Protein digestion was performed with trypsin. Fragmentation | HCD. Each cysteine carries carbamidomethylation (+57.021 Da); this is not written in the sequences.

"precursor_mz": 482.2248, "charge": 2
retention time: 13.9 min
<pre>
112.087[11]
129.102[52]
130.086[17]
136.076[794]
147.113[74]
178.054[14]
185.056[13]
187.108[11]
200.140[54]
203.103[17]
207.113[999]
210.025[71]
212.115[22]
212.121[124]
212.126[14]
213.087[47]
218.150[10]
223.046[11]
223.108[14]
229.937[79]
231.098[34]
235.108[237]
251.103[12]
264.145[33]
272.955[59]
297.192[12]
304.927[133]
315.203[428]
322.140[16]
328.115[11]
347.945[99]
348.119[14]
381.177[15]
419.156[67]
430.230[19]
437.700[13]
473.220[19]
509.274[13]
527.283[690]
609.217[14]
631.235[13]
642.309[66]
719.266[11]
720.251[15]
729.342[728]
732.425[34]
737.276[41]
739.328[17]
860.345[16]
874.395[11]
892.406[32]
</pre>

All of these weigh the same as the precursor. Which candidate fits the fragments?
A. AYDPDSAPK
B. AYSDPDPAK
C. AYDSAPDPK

Selected: B, AYSDPDPAK.

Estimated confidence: 99%
Peaks accounted for: a2 207.113, Imm-Y 136.076, y7 729.342, y5 527.283, y3 315.203, b2 235.108, y1 147.113, b4-H2O 419.156, y6 642.309, y2-H2O 200.140, y1-H2O 129.102, internal-DP 213.087, y5++ 264.145, y8 892.406, precursor-H2O++ 473.220, y4 430.230, y1-NH3 130.086, b3 322.140, internal-PDPA 381.177, internal-YS-CO 223.108, y5-H2O 509.274, b6-H2O 631.235, y8-H2O++ 437.700, internal-YS 251.103, y3-H2O 297.192, internal-DPD 328.115, y8-H2O 874.395, y2 218.150